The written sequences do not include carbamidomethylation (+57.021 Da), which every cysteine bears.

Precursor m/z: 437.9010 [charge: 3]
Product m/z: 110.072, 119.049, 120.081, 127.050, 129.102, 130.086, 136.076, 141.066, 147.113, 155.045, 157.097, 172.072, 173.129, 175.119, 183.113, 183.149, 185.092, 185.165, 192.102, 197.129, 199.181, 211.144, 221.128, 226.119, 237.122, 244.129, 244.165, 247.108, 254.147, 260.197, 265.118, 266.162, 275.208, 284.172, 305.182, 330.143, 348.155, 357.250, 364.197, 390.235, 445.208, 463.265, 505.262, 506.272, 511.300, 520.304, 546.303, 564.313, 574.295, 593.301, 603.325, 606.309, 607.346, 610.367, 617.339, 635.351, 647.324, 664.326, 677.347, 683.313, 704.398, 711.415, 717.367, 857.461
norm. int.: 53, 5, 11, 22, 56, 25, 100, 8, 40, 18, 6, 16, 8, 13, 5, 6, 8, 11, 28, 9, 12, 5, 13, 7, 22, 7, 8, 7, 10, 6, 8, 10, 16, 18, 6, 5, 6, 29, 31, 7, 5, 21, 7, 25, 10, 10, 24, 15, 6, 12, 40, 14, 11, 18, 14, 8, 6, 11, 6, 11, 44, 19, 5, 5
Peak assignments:
- y(1) +K, 147.11
- y(2) +K, 275.21
- y(3) +D, 390.24
- y(4) +D, 505.26
- y(5) +T, 606.31
- y(6) +A, 677.35
- b(3) +[Formyl]-VVH, 364.20
- b(4) +V, 463.27
- b(5) +T, 564.31
- b(6) +A, 635.35
- y(1)-H2O, 129.10
- y(1)-NH3, 130.09
- y(4)-H2O 2+, 244.13
- b(5)-H2O, 546.30
- b(6)-H2O, 617.34
- b(11)-H2O 2+, 574.30
- imm. H, 110.07
Best match: [Formyl]-VVHVTAATDDKK
ID confidence: highly likely
Competing matches: none found
Elemental formula: C56H94N16O20
Precursor error: -1.4 ppm
Explained intensity: 34%
Cleavages seen: 9 of 11
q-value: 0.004
Order not fixed by the main ion series: V1-H3

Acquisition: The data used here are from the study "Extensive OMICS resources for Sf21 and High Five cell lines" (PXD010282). The study's record names Spodoptera frugiperda and Trichoplusia ni. The sample: strain: Sf21; material: cells; extract: tryptic peptides, high pH reversed-phase prefractionated; method: MaxQuant Andromeda peak list, HCD FTMS. Peptides were produced with trypsin as the protease. Multiply charged fragments may be listed at their singly charged m/z, since the data were charge-deconvoluted.